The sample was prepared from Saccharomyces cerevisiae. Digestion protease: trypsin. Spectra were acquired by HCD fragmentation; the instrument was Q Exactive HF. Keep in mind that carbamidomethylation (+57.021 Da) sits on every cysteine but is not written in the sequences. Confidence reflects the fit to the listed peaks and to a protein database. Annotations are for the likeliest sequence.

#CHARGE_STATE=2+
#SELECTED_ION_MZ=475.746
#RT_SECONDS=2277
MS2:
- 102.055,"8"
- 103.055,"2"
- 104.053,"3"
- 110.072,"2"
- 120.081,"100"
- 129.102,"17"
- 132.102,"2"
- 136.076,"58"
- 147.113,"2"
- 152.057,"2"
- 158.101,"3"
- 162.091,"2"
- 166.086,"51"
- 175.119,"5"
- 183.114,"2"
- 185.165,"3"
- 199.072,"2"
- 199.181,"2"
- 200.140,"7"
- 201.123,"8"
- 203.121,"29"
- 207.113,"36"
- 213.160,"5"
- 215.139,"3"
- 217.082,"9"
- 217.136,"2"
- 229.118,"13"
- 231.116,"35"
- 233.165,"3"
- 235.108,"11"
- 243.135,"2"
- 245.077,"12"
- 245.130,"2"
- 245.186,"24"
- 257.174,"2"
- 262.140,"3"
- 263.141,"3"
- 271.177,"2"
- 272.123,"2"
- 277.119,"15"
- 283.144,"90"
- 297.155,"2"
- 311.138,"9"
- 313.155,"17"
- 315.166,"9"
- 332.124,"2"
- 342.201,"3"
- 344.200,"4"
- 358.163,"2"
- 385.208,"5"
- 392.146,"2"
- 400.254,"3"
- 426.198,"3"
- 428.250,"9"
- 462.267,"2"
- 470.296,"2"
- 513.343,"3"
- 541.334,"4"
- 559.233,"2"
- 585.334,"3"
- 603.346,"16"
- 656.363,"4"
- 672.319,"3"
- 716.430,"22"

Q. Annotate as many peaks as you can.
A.
- imm. E, 102.055
- imm. F, 120.081
- y1, 166.086
- b2-NH3, 183.114
- b2, 200.140
- y2-H2O, 277.119
- b3-H2O, 297.155
- b3, 315.166
- DIL internal, 342.201
- LDE internal, 358.163
- y3-H2O, 392.146
- a4, 400.254
- b4, 428.250
- KDIL internal, 470.296
- a5, 513.343
- b5, 541.334
- b6, 656.363

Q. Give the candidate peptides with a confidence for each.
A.
* AKDILDEF (0.99)

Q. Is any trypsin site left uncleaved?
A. Yes; the enzyme missed 1, after K2.

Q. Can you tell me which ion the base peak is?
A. The signal at m/z 120.081 corresponds to imm. F, namely the immonium ion of phenylalanine.

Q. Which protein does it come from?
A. Elongation factor 3A (YEF3, P16521), residues 400 to 407.

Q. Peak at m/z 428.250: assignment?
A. Ion b4 is the peak at m/z 428.250: the first 4 residues (AKDI), charge 1+.